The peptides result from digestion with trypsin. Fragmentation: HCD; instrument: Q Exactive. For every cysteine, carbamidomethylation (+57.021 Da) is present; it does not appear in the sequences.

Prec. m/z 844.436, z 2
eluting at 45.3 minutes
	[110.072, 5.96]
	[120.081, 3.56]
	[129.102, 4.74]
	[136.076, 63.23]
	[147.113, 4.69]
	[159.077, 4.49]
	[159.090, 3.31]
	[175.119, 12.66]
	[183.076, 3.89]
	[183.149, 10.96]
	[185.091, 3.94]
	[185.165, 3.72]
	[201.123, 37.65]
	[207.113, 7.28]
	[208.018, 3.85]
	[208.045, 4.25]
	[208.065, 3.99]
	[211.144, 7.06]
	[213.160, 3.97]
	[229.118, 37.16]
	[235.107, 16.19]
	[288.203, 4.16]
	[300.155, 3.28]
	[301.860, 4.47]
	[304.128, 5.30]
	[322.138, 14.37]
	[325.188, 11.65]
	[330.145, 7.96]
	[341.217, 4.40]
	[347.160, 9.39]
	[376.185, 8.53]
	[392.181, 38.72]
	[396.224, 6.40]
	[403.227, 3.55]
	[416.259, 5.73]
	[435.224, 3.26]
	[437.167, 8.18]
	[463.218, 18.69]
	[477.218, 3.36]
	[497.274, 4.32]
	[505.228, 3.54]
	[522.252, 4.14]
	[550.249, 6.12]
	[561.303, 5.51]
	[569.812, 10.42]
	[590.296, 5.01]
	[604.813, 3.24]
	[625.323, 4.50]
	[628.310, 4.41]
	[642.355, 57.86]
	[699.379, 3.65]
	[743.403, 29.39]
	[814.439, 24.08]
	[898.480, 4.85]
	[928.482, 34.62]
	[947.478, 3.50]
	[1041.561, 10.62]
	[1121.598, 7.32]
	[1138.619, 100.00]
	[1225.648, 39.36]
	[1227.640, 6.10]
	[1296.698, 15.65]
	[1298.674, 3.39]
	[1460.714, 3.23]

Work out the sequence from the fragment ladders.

For precursor m/z 844.436 and charge 2+: neutral mass 1686.857 Da.

y series | from C-terminus | start H2O + H+ (19.018):
y1 175.119: +156.101 = R
y2 288.203: +113.084 = L/I
y3 416.259: +128.056 = Q
y5 642.355: +226.096 = a gap that fits E + P (order open)
y6 743.403: +101.048 = T
y7 814.439: +71.036 = A
y8 928.482: +114.043 = N
y9 1041.561: +113.079 = L/I
y10 1138.619: +97.058 = P
y11 1225.648: +87.029 = S
y12 1296.698: +71.050 = A
MH+ - last y ion: 391.17 = a gap, not read here

b-ion ladder, read starting at the N-terminus, from a single proton (1.007):
b2 229.118: +228.111 = a gap that fits D + L/I, or E + V, or M + P (order open)
b3 392.181: +163.063 = Y
b4 463.218: +71.037 = A
b5 550.249: +87.031 = S

That gives [228.111 Da]YASPLNAT[226.096 Da]QLR; these steps do not settle the rest. Mass does not tell L from I, so L stands for either.

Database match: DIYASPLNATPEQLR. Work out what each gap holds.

228.111 Da is DI, whose residues add up to 228.111.
226.096 Da is PE, whose residues add up to 226.095.
Peptide mass: 1686.858 Da (calculated).

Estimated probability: 99%
Annotated peaks:
1138.62 → y10
136.08 → imm(Y)
642.36 → y5
1225.65 → y11
392.18 → b3
201.12 → a2
229.12 → b2
928.48 → y8
743.40 → y6
814.44 → y7
463.22 → b4
235.11 → internal YA
1296.70 → y12
322.14 → internal YAS
175.12 → y1
325.19 → internal PLN
183.15 → internal PL-CO
1041.56 → y9
569.81 → y10(2+)
1121.60 → y10-NH3
207.11 → internal YA-CO
211.14 → internal PL
396.22 → internal PLNA
550.25 → b5
416.26 → y3
561.30 → y10-NH3(2+)
304.13 → internal YAS-H2O
625.32 → y5-NH3
159.08 → internal AS
497.27 → internal PLNAT
288.20 → y2
522.25 → a5
185.09 → internal SP
435.22 → a4
604.81 → y11-NH3(2+)